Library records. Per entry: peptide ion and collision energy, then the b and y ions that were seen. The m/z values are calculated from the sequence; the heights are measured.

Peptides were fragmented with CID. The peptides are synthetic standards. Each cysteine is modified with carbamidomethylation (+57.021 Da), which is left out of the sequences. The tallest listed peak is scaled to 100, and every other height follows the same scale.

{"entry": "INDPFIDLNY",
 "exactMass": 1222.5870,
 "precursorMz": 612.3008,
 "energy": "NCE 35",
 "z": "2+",
 "mz_array": [182.081,228.134,296.124,343.161,409.208,440.214,524.235,587.282,637.319,700.366,784.388,815.393,881.440,928.477,996.467,1042.520],
 "intensity_array": [4,2,13,10,9,1,77,7,5,100,1,10,4,15,1,15],
 "ann": ["y1","b2","y2","b3","y3","b4","y4","b5","y5","b6","y6","b7","y7","b8","y8","b9"]}

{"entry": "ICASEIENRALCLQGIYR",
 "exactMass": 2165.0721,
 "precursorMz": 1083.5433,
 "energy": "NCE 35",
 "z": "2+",
 "mz_array": [338.182,345.159,432.191,451.266,508.288,537.256,547.295,561.234,625.345,629.316,636.346,674.318,682.367,709.332,746.888,749.430,765.874,803.360,803.430,829.903,858.414,867.951,909.461,911.467,914.956,917.403,946.986,996.487,1022.545,1027.001,1093.582,1144.542,1249.683,1257.626,1363.726,1417.656,1492.769,1530.740,1605.853,1658.799,1715.820,1734.896,1828.904,1991.968],
 "intensity_array": [5,3,1,3,17,1,1,6,4,3,11,6,100,2,5,20,1,85,85,2,7,6,33,13,3,3,25,3,35,22,38,12,1,25,10,12,1,14,1,13,7,1,11,20],
 "ann": ["y2","b3","b4","y3","y4","b9^2+","y9^2+","b5","y10^2+","b11^2+","y5","b6","y11^2+","b12^2+","y12^2+","y6","b13^2+","b7","y13^2+","b14^2+","b15^2+","y14^2+","y7","y15^2+","b16^2+","b8","y16^2+","b17^2+","y8","y17^2+","y9","b10","y10","b11","y11","b12","y12","b13","y13","b14","b15","y14","b16","b17"]}

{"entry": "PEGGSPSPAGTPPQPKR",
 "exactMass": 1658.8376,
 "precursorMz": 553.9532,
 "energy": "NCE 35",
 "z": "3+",
 "mz_array": [175.119,227.103,264.666,284.124,303.214,313.193,341.146,361.719,400.267,412.243,428.178,440.754,476.272,524.799,525.230,528.325,568.315,612.262,616.841,625.378,660.357,688.868,709.315,717.378,722.431,743.370,780.352,781.900,823.478,837.374,880.500,938.421,951.537,1035.474,1048.590,1132.527,1135.622,1232.675,1260.585],
 "intensity_array": [1,11,1,2,1,4,2,44,6,4,6,2,1,17,17,1,1,7,24,10,4,6,6,100,39,1,3,25,2,5,5,7,1,1,1,1,1,1,1],
 "ann": ["y1","b2","y4^2+","b3","y2","y5^2+","b4","y6^2+","y3","y7^2+","b5","y8^2+","y9^2+","y10^2+","b6","y4","y11^2+","b7","y12^2+","y5","y13^2+","y14^2+","b8","y15^2+","y6","b16^2+","b9","y16^2+","y7","b10","y8","b11","y9","b12","y10","b13","y11","y12","b14"]}

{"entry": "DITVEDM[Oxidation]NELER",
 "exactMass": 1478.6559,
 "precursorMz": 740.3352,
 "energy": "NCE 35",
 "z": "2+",
 "mz_array": [229.118,304.162,330.166,404.187,417.246,429.234,461.700,526.222,546.288,558.277,575.756,626.280,660.331,673.304,682.822,807.367,820.339,922.393,934.382,1051.436,1063.425,1150.505,1176.509,1251.552,1305.552],
 "intensity_array": [4,9,12,1,13,7,1,5,5,10,13,89,13,4,3,12,4,50,3,100,10,23,8,12,9],
 "ann": ["b2","y2","b3","y6^2+","y3","b4","y7^2+","y8^2+","y4","b5","y9^2+","y10^2+","y5","b6","y11^2+","y6","b7","y7","b8","y8","b9","y9","b10","y10","b11"]}